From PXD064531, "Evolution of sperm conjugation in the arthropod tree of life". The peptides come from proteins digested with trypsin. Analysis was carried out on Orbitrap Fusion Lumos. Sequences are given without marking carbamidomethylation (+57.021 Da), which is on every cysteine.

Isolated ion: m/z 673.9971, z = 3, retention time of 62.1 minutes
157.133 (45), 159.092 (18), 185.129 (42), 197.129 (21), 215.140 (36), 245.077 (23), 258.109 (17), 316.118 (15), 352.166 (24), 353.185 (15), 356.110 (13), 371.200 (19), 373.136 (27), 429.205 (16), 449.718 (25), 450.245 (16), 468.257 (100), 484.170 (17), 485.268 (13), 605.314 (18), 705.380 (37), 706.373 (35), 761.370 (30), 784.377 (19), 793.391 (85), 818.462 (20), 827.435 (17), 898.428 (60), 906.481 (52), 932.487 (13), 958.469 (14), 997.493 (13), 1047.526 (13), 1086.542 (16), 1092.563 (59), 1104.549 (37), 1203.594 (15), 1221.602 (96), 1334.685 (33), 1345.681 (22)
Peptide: LAEDEQIEWLSTHPSHK
Confidence in the match: very strong
Theoretical neutral mass: 2018.9698 Da
Precursor error: -0.1 ppm
Explained intensity: 59%
Precursor neutral mass: 2018.969 Da
Stretches of unproven order: L1-A2, E3-D4, E5-Q6, S15-K17
What each peak is:
468.257,y4
1221.602,y10
793.391,y7
1092.563,y9
906.481,y8
157.133,a2
185.129,b2
706.373,y6
1334.685,y11
373.136,int DEQ
245.077,int ED
371.200,y3
605.314,y5
159.092,imm(W)
258.109,int EQ
429.205,b4
450.245,y4-H2O
1203.594,y10-H2O